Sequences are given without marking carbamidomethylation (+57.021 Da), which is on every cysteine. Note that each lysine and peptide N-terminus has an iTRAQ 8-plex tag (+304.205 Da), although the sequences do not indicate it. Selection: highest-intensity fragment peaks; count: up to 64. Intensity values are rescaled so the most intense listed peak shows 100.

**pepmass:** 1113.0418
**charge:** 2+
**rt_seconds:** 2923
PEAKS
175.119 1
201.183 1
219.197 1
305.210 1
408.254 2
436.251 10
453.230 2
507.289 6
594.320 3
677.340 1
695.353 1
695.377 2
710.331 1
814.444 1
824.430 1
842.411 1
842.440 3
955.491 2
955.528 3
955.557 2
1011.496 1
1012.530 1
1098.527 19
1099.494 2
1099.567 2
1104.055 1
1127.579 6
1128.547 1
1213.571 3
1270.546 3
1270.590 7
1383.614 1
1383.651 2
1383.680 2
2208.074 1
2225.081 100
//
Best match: MASTFIGN[+0.9840]STSIQEMFR [0.99]
Molecular formula: C89[13C]7H153N24[15N]O31S2; Precursor error: -5.4 ppm; Bond coverage: 12 of 16; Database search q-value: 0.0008
Peak assignments:
175.119 y1
305.210 whole tag
408.254 a1
436.251 b1
453.230 y3
507.289 b2
594.320 b3
695.377 b4
710.331 y5
814.444 a5
824.430 b5-H2O
842.440 b5
955.528 b6
1011.496 y8
1012.530 b7
1098.527 y9
1099.567 a8
1104.055 p-H2O^2+
1127.579 b8
1213.571 y10
1270.590 y11
1383.651 y12
2225.081 p

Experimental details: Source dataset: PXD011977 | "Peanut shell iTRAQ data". Sample origin: Arachis hypogaea. Experimental condition: run type: fraction series; material: shell; extract: high-pH reversed-phase peptide fraction; itraq channels: mixed treatment conditions. Digestion protease: trypsin. Mass spectrometer used: TripleTOF 5600.